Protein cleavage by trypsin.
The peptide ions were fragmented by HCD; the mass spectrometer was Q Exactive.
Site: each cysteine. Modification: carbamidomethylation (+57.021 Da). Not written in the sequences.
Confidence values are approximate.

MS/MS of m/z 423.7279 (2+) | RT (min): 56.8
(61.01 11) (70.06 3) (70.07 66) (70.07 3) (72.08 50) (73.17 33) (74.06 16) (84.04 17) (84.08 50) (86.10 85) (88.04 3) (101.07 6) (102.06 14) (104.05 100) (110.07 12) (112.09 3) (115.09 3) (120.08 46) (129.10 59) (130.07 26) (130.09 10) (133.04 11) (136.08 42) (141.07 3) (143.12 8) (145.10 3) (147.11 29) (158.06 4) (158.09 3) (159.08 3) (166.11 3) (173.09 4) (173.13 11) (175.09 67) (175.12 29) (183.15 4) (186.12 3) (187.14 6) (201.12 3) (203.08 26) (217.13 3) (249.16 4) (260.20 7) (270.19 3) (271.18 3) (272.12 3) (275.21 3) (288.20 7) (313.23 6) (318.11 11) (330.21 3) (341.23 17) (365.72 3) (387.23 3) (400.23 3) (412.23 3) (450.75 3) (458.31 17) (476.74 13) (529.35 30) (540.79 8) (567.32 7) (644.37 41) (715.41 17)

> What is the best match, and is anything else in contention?
MADAGILR
Confidence in the match: 99%
Could also be: none found

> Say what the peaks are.
86.10  Imm-L/I
88.04  Imm-D
104.05  Imm-M
112.09  Imm-R-NH3
158.09  y1-NH3
175.09  a2
175.12  y1
203.08  b2
270.19  y2-H2O
271.18  y2-NH3
288.20  y2
318.11  b3
458.31  y4
529.35  y5
644.37  y6
715.41  y7

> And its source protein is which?
Leucine--tRNA ligase (NEMVEDRAFT_v1g107236, A7S771), residues 21 to 28.

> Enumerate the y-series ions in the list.
y1, y2, y4, y5, y6 and y7.

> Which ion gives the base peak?
The peak at m/z 104.05 is the ion Imm-M, which here means the immonium ion of methionine.

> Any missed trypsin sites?
None present.